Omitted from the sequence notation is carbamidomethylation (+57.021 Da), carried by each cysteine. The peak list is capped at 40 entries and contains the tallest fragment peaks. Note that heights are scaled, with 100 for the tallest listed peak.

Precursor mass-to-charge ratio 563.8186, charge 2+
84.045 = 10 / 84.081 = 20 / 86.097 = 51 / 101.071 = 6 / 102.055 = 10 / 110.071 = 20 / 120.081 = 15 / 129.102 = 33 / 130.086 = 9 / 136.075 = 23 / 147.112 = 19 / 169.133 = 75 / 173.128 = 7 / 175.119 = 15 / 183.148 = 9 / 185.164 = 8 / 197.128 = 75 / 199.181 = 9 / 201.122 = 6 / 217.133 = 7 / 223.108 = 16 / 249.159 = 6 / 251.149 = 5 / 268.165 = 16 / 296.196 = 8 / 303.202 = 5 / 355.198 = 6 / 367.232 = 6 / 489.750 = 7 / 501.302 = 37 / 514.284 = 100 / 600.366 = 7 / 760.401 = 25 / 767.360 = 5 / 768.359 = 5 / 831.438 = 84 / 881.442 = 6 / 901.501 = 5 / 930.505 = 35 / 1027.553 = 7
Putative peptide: VPVACVPTGVK (confidence 0.99)
Chemical formula: C50H87N13O14S; Calculated mass: 1125.6216 Da; Error: +0.9 ppm; Matched intensity: 69%; Backbone bonds with an ion: 8 of 10; Protein match: Phosphoacetylglucosamine mutase (100117559, A0A7M7IQB0); Residues: 352-362; Residues the ladder does not order: P7-T8, G9-V10
Fragment assignments: 514.284 (y10++), 831.438 (y8), 169.133 (a2), 197.128 (b2), 501.302 (y5), 930.505 (y9), 129.102 (y1-H2O), 760.401 (y7), 84.081 (imm. K-NH3), 147.112 (y1), 268.165 (int PVA), 130.086 (y1-NH3), 296.196 (b3), 600.366 (y6), 1027.553 (y10), 367.232 (b4), 355.198 (int VPTG), 303.202 (y3)

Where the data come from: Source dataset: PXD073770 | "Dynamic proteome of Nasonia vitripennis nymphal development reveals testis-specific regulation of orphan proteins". The sample derives from Nasonia vitripennis. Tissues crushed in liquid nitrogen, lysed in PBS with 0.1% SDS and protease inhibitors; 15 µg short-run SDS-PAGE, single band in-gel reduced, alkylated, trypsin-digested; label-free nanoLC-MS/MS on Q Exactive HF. Proteins were cut into peptides with trypsin. The data come from Q Exactive HF.